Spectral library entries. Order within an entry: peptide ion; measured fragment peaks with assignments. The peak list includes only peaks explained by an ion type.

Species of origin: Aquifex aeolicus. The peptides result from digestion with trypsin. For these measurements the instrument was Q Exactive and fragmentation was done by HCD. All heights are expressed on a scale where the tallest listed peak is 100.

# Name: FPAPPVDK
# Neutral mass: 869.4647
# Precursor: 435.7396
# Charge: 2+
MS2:
{169.097, 30} (internal PA),
{169.133, 5} (internal PV-CO),
{197.128, 6} (internal PV),
{217.133, 18} (a2),
{244.130, 4} (y2-H2O),
{245.129, 17} (b2),
{262.139, 6} (y2),
{266.149, 2} (internal PAP),
{278.160, 22} (y5²⁺),
{294.181, 5} (internal PPV),
{312.154, 2} (internal PVD),
{316.166, 5} (b3),
{362.205, 53} (y7²⁺),
{365.217, 2} (internal APPV),
{409.208, 14} (internal PPVD),
{458.260, 16} (y4),
{537.303, 8} (y5-H2O),
{555.314, 100} (y5),
{577.299, 2} (internal PAPPVD),
{608.337, 2} (y6-H2O),
{626.349, 33} (y6),
{723.396, 18} (y7)
Probability correct: 99%

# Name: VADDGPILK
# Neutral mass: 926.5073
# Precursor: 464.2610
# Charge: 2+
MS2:
{171.113, 76} (b2),
{260.197, 17} (y2),
{268.166, 7} (internal GPI),
{286.140, 5} (b3),
{383.194, 5} (internal DGPI),
{385.137, 5} (internal DDGP),
{470.330, 9} (y4),
{527.355, 51} (y5),
{642.381, 30} (y6),
{757.408, 100} (y7),
{828.445, 90} (y8)
Probability correct: 99%

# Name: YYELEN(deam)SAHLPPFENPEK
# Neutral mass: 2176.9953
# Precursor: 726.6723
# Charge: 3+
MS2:
{215.139, 6} (internal EL-CO),
{227.103, 6} (internal PE),
{243.134, 7} (internal EL),
{251.149, 5} (internal HL),
{293.112, 8} (internal YE),
{299.139, 84} (a2),
{327.134, 27} (b2),
{373.208, 16} (y3),
{411.159, 6} (internal N(deam)SAH),
{456.175, 12} (b3),
{479.238, 9} (y8²⁺),
{487.253, 6} (y4),
{683.341, 5} (y12²⁺),
{740.858, 9} (y13²⁺),
{805.384, 7} (y14²⁺),
{860.411, 11} (y7),
{861.921, 12} (y15²⁺),
{917.432, 6} (y16-H2O²⁺),
{926.442, 17} (y16²⁺),
{926.945, 22} (y16²⁺ isotope),
{940.456, 7} (y8-NH3),
{957.468, 100} (y8),
{1007.969, 9} (y17²⁺),
{1480.697, 5} (y13)
Probability correct: 98%

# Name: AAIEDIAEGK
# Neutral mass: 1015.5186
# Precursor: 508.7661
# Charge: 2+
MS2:
{204.134, 26} (y2),
{256.165, 13} (b3),
{315.167, 13} (y3-H2O),
{333.176, 19} (y3),
{358.161, 17} (internal IED),
{404.214, 31} (y4),
{429.196, 10} (internal AIED),
{437.729, 7} (y8²⁺),
{517.298, 21} (y5),
{632.324, 65} (y6),
{743.355, 16} (y7-H2O),
{761.367, 100} (y7),
{874.450, 36} (y8),
{945.486, 8} (y9)
Probability correct: 99%